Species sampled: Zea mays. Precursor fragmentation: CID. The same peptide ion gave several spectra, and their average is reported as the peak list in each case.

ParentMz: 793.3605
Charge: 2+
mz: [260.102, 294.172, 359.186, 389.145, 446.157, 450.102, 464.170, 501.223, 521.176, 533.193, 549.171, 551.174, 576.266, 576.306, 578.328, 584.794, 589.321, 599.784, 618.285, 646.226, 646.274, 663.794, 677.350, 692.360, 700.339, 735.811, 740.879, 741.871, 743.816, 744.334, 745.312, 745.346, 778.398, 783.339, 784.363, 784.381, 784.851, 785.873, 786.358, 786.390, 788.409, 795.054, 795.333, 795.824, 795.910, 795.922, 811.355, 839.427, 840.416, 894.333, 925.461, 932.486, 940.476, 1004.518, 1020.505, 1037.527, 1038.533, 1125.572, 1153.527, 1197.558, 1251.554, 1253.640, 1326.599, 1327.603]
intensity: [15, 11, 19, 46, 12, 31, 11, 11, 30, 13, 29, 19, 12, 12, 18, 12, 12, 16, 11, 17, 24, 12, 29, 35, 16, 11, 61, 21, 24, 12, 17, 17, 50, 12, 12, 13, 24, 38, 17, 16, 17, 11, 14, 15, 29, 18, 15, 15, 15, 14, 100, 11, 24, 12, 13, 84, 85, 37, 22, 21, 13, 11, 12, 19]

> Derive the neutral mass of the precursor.
Using (m/z − 1.00728) × 2, the mass is 1584.706 Da.

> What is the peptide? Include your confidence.
VC(cam)EC(cam)PTFNGVQFK
How sure: 99%

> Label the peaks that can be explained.
b2 = 260.102; y2 = 294.172; b3 = 389.145; int. C(cam)EC(cam) = 450.102; a4 = 521.176; b4 = 549.171; y5 = 578.328; b5 = 646.226; y11²⁺ = 663.794; y6 = 692.360; y12²⁺ = 743.816; y7 = 839.427; b7 = 894.333; y8 = 940.476; y9-NH3 = 1020.505; y9 = 1037.527; y9 isotope = 1038.533; y10 = 1197.558; y11 = 1326.599; y11 isotope = 1327.603

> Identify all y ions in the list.
y2, y5, y6, y7, y8, y9, y10, y11 and y12.